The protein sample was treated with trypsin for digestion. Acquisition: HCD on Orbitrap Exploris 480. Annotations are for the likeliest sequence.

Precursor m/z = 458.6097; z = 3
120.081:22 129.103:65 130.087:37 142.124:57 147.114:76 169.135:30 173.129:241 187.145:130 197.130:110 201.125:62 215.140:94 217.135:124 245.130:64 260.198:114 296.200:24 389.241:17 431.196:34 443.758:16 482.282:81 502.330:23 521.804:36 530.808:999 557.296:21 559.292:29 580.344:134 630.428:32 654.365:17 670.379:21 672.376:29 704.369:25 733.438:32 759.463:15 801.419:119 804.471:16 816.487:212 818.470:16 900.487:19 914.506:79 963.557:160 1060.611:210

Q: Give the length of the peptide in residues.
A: It has 12 residues.

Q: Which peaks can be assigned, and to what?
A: [(147.114, "y1+ +K"), (260.198, "y2+ +I"), (389.241, "y3+ +E"), (502.330, "y4+ +I"), (630.428, "y5+ +K"), (759.463, "y6+ +E"), (816.487, "y7+ +G"), (963.557, "y8+ +F"), (482.282, "y8++"), (1060.611, "y9+ +P"), (530.808, "y9++"), (580.344, "y10++ +V"), (215.140, "b2+ +IT"), (129.103, "y1-H2O+"), (130.087, "y1-NH3+"), (521.804, "y9-H2O++"), (197.130, "b2-H2O+"), (296.200, "b3-H2O+"), (187.145, "a2+"), (173.129, "TV-CO internal"), (201.125, "TV internal"), (217.135, "PF-CO internal"), (245.130, "PF internal"), (431.196, "PFGE internal"), (559.292, "PFGEK internal"), (672.376, "PFGEKI internal"), (120.081, "immonium F")]

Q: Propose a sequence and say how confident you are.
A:
* ITVPFGEKIEIK (confidence 99%)

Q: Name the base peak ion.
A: mz=530.808; ion=y9++; description=the last 9 residues (PFGEKIEIK), charge 2+

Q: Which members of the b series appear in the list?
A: b2.